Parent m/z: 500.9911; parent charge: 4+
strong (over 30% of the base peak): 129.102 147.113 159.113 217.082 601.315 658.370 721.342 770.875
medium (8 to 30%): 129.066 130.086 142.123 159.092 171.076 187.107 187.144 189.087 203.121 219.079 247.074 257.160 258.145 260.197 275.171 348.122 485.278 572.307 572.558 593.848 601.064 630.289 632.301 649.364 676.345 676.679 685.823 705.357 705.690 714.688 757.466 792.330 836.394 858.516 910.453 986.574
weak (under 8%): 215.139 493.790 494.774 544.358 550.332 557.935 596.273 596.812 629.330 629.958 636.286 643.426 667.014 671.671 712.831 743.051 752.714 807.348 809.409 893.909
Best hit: ITDMVAVRHWC[+57.0215]GGGGEQK
Confidence in the match: 99%
Modified residues: carbamidomethylation on C11; Elemental formula: C84H133N27O26S2; Precursor mass error: -0.2 ppm; Matched intensity: 34%; Source protein: Protein purity of essence (LOC113494523, A0A7E5VK81); Position in protein: 2285-2302; Protein's organism: Trichoplusia ni; Precursor neutral mass: 1999.935 Da
Peak identities:
y1-H2O: 129.10
y1-NH3: 130.09
y1: 147.11
imm W: 159.09
a2: 187.14
b2: 215.14
y2-H2O: 257.16
y2-NH3: 258.15
y2: 275.17
internal TDM: 348.12
y15 3+: 557.94
y16 3+: 596.27
y17 3+: 629.96
y17 3+ M+1: 630.29
y7: 632.30
y11 2+: 636.29
y12 2+: 685.82
y13-NH3 2+: 712.83
y13 2+: 721.34
y8: 792.33
y15 2+: 836.39
y16 2+: 893.91

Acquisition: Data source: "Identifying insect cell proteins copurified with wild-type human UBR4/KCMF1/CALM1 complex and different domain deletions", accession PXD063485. Sample source (organism): Trichoplusia ni. Recorded for this sample: strain: High Five cells; material: purified recombinant human UBR4/KCMF1/CALM1 complex with copurified insect proteins; extract: HisTrap affinity and size-exclusion purification. Cleaved with trypsin. The peptide ions were fragmented by HCD; the mass spectrometer was Orbitrap Exploris 480.